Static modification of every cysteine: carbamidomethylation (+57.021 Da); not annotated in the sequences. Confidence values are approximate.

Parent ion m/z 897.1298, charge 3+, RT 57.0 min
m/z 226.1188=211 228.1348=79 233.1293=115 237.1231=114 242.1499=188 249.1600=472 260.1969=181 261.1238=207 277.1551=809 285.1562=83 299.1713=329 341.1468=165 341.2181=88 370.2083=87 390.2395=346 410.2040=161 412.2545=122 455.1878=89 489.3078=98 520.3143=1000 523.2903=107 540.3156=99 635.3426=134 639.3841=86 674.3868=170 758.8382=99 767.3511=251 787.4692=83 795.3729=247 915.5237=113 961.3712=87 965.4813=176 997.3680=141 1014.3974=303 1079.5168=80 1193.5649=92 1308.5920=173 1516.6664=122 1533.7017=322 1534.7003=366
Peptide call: IYIVQGLQLQPQDNNGLCDPYIK 0.99
Mods: only the fixed ones | Error: +3.5 ppm | Matched intensity: 87% | Bonds covered: 15 of 22 | From protein: Myoferlin (Myof, Q69ZN7) | Residues: 1544-1566 | Organism: Mus musculus
Assignments:
226.12 → internal QP
228.13 → internal VQ
233.13 → internal PY-CO
242.15 → internal LQ
249.16 → a_2
260.20 → y_2
261.12 → internal PY
277.16 → b_2
285.16 → internal VQG
299.17 → internal QGL
341.15 → internal PQD
341.22 → internal IVQ
370.21 → internal QLQ
390.24 → b_3
412.25 → internal GLQL
455.19 → internal PQDN
489.31 → b_4
520.31 → y_4
635.34 → y_5
674.39 → b_6
758.84 → y_13-NH3²⁺
767.35 → y_13²⁺
787.47 → b_7
795.37 → y_6
915.52 → b_8
965.48 → y_8
1079.52 → y_9
1193.56 → y_10
1308.59 → y_11
1516.67 → y_13-NH3
1533.70 → y_13
1534.70 → y_13 M+1

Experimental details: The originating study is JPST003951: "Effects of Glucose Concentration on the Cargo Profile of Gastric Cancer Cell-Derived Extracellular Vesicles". In terms of species, the sample is from Mus musculus. Digestion was done with trypsin. The mass spectrometer was Q Exactive.